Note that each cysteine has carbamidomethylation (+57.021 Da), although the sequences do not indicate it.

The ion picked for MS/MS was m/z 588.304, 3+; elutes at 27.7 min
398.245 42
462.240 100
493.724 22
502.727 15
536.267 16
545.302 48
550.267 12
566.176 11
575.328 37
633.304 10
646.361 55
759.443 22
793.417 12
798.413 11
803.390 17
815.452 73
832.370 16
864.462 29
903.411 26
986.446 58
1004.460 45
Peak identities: 462.240: y4, 575.328: y5 +L, 646.361: y6 +A, 759.443: y7 +L, 832.370: b8, 903.411: b9 +A, 1004.460: b10 +T, 502.727: b10++, 398.245: y4-CH4SO, 986.446: b10-H2O, 493.724: b10-H2O++, 550.267: b11-H2O++
Match: KEDPTSSSATLALPAM(+15.99)K (good, 90%)
Mods: oxidation on M16
Formula: C74H127N19O28S
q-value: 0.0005
Measured neutral mass: 1761.890 Da
Residues whose order the peaks leave open: K1-S8, P14-K17

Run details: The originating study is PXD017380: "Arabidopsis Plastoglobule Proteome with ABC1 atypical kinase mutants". Source species: Arabidopsis thaliana. Recorded for this sample: strain: Col-0; time: 2.5 weeks growth; medium: soil, 16 hour photoperiod. The digest was prepared with trypsin. Recorded on Q Exactive.